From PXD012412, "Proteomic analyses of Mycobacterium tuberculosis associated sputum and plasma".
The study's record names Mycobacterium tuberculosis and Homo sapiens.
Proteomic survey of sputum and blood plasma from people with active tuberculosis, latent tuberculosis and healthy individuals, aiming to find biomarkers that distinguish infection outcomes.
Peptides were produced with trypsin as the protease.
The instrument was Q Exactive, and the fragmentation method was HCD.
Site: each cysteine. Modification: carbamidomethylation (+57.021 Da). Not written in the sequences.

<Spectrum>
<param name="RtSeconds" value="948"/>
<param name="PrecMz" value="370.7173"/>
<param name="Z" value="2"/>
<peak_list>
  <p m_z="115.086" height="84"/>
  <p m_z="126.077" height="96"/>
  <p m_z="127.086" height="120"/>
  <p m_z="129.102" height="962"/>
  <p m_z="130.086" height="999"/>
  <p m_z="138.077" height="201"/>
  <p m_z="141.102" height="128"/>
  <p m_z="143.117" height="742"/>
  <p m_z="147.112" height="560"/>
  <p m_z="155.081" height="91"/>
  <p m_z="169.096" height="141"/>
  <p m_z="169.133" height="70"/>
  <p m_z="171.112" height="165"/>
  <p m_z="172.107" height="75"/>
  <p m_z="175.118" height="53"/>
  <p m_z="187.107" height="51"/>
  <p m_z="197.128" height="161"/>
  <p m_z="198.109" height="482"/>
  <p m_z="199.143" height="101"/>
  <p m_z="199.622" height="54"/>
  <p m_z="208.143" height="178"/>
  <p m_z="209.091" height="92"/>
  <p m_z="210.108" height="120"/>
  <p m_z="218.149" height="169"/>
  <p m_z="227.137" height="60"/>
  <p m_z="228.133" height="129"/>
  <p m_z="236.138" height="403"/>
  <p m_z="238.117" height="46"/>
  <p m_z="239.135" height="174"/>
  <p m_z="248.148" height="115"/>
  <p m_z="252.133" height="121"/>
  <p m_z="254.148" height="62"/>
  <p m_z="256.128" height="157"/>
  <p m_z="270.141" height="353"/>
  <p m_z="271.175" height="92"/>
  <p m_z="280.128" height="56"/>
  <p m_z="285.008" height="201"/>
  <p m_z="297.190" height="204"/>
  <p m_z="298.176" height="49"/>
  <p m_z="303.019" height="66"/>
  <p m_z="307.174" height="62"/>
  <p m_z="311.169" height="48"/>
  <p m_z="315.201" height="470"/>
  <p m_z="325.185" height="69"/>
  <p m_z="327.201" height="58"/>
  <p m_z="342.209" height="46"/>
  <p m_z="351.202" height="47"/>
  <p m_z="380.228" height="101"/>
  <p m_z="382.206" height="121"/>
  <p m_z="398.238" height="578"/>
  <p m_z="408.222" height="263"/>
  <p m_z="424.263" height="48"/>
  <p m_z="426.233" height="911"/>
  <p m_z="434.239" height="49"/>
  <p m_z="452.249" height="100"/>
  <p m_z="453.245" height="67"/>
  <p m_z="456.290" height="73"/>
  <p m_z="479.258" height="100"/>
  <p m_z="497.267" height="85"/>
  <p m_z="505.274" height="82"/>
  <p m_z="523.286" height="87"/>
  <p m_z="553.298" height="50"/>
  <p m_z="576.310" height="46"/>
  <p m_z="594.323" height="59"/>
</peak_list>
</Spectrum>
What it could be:
* VPGSVGPK 0.45
Marked peaks:
m/z 130.086: y1-NH3
m/z 129.102: y1-H2O
m/z 147.112: y1
m/z 236.138: b3-H2O
m/z 197.128: b2
m/z 479.258: b6-H2O
m/z 497.267: b6
m/z 169.133: a2
m/z 254.148: b3
m/z 227.137: y2-NH3
m/z 594.323: b7
m/z 576.310: b7-H2O